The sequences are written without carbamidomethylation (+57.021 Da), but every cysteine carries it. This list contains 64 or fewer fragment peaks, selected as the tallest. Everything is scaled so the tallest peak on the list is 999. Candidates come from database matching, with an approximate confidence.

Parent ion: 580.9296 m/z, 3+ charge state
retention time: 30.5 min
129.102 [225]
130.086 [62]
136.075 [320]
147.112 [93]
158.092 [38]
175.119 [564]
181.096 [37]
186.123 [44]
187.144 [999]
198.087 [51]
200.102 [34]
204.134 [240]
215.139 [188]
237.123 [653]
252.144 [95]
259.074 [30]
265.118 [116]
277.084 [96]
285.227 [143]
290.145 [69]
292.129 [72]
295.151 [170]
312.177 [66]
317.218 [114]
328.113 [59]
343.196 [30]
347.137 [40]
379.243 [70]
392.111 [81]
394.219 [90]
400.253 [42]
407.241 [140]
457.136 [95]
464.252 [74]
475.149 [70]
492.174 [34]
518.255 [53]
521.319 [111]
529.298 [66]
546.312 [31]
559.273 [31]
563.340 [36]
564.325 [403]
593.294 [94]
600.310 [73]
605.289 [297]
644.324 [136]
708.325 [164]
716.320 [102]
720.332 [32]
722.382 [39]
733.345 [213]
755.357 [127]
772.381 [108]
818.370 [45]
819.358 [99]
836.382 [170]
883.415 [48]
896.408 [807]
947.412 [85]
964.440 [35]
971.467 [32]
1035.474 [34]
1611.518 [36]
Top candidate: TLQSEM(+15.99)AQQDEM(+15.99)IGK
Est. probability: 0.99
Share of listed intensity explained: 38%; Backbone bonds with an ion: 12 of 14; Residues whose order the peaks leave open: T1-L2, S4-E5
Fragment matches: 147.112 (y1 +K), 204.134 (y2 +G), 317.218 (y3 +I), 464.252 (y4 +M(+15.99)), 593.294 (y5 +E), 708.325 (y6 +D), 836.382 (y7 +Q), 964.440 (y8 +Q), 1035.474 (y9 +A), 215.139 (b2 +TL), 343.196 (b3 +Q), 559.273 (b5 +SE), 129.102 (y1-H2O), 130.086 (y1-NH3), 186.123 (y2-H2O), 400.253 (y4-CH4SO), 529.298 (y5-CH4SO), 644.324 (y6-CH4SO), 772.381 (y7-CH4SO), 818.370 (y7-H2O), 819.358 (y7-NH3), 947.412 (y8-NH3), 187.144 (a2), 347.137 (internal-M(+15.99)AQ), 392.111 (internal-DEM(+15.99)), 492.174 (internal-QSEM(+15.99))
Another precursor seems to contribute: TYYQSVEDR (2+, m/z 580.76): 175.119 (y1), 265.118 (b2), 290.145 (y2), 518.255 (y4), 605.289 (y5), 733.345 (y6), 896.408 (y7)

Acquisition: organism=Schistosoma mansoni. The sample: material: esophageal fragment of adult worm; time: adult, 45 days after mouse infection. Proteins were subjected to digestion with trypsin. MS instrument: Q Exactive HF.